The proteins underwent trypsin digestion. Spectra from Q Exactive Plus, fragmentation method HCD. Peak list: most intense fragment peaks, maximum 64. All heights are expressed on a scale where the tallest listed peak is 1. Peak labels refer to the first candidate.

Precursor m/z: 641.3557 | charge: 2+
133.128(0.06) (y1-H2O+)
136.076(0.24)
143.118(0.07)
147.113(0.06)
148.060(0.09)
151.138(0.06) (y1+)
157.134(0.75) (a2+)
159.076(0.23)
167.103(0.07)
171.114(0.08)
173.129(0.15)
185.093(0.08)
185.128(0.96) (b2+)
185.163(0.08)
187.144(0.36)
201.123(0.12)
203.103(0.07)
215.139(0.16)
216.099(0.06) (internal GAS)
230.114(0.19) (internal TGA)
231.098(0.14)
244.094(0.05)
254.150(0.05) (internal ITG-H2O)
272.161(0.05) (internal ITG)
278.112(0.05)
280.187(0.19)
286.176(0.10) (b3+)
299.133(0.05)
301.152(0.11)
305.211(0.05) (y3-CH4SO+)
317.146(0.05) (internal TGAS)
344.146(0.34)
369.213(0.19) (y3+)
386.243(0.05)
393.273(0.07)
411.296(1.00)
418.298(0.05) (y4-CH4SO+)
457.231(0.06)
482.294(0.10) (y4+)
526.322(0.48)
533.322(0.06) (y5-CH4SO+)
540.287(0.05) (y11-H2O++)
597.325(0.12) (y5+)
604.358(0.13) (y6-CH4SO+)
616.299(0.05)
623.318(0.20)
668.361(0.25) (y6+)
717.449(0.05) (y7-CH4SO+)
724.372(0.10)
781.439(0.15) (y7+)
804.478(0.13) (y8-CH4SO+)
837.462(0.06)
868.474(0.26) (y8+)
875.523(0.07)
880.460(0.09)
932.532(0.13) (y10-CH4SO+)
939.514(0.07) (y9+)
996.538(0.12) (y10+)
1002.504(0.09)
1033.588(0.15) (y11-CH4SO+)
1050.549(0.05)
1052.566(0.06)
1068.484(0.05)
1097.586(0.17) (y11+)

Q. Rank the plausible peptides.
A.
  AITGASLADIM(ox)AK(+4)	99%

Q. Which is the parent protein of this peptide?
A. Large ribosomal subunit protein eL24 (RPL24, P83731), residues 81 to 93.

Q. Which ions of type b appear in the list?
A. b2 and b3.

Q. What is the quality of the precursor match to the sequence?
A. Referenced to the computed m/z of 641.3547, the error is +1.6 ppm.